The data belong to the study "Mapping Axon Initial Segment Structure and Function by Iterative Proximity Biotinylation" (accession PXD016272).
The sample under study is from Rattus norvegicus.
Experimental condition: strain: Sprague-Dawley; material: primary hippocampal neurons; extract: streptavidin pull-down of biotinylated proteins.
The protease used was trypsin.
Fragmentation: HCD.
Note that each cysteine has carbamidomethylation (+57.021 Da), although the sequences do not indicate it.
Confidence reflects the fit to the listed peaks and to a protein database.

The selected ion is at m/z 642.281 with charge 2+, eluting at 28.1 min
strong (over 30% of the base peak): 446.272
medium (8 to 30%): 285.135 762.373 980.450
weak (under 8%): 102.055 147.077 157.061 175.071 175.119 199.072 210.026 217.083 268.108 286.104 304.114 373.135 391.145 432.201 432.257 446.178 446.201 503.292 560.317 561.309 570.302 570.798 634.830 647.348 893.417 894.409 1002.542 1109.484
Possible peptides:
#1 SSESMDSGAGSIR (confidence 0.99)
Modifications: none | Share of listed intensity explained: 37% | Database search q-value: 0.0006
Matched peaks: y1 = 175.119 | y4 = 432.257 | y5 = 503.292 | y6 = 560.317 | y7 = 647.348 | y8 = 762.373 | y9 = 893.417 | y10 = 980.450 | y11 = 1109.484 | b2 = 175.071 | b3 = 304.114 | b4 = 391.145 | b2-H2O = 157.061 | b3-H2O = 286.104 | b4-H2O = 373.135 | a2 = 147.077 | immonium E = 102.055